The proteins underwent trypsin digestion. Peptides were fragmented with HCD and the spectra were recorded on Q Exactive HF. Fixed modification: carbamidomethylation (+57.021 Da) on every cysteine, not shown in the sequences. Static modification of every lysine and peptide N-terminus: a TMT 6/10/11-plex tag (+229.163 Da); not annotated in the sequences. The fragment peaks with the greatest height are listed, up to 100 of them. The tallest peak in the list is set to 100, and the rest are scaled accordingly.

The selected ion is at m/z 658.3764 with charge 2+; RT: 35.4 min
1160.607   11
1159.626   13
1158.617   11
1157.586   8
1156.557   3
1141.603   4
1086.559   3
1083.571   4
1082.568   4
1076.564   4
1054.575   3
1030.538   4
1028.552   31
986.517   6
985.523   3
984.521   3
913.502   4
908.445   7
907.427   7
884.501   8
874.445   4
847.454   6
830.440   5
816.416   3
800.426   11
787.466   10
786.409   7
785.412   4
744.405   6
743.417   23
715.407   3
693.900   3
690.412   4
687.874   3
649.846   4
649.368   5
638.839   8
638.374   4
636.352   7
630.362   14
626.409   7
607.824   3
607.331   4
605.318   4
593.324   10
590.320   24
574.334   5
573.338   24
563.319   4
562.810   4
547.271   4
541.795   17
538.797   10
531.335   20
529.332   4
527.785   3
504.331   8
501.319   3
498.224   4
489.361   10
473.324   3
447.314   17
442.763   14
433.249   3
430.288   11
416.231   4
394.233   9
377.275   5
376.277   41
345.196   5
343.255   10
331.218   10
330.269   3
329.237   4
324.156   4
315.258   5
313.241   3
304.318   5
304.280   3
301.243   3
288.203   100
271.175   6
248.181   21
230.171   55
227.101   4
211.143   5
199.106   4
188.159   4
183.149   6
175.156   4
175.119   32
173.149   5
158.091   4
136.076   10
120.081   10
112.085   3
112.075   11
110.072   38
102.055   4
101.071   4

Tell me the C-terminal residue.
R = arginine.

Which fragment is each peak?
112.085 R-17 immonium; 158.091 y1-17; 175.119 y1; 230.171 whole tag; 271.175 y2-17; 288.203 y2; 331.218 b1; 430.288 b2; 531.335 b3; 573.338 y5; 649.368 precursor-18^2+; 743.417 b5; 785.412 y7; 800.426 b6; 985.523 y9; 1028.552 b8

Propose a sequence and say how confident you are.
TVTPDGIDLR (confidence 0.99)

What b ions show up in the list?
b1, b2, b3, b5, b6 and b8.